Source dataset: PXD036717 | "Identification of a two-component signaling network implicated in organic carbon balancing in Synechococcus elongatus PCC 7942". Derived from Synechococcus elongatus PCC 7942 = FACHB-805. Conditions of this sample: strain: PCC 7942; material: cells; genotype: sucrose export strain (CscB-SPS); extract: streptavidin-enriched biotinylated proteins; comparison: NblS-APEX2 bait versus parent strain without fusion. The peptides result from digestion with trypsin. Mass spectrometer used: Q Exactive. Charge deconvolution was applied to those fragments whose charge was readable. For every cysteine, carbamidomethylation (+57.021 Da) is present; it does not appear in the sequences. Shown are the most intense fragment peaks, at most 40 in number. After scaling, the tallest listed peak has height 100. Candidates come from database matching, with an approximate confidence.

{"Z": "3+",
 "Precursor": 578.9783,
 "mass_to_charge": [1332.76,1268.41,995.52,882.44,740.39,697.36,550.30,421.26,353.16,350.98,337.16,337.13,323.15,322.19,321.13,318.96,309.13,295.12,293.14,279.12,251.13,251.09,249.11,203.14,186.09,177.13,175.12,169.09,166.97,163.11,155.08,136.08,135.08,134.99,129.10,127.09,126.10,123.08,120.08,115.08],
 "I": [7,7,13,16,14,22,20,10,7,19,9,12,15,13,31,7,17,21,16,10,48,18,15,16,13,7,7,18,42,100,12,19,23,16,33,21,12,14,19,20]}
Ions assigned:
- y(1) +R, 175.12
- y(2) +F, 322.19
- y(3) +V, 421.26
- y(4) +E, 550.30
- y(5) +F, 697.36
- y(7) +GQ, 882.44
- y(8) +I, 995.52
- b(7), 740.39
- b(2)-18(2+), 120.08
Ranking:
#1 KQEVTPGIGQFEVFR [secure]
Calculated mass: 1733.9101 Da
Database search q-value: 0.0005
From protein: Glutathione S-transferase (Synpcc7942_0788, Q31Q49)
Location: 29-43
Protein's organism: Synechococcus elongatus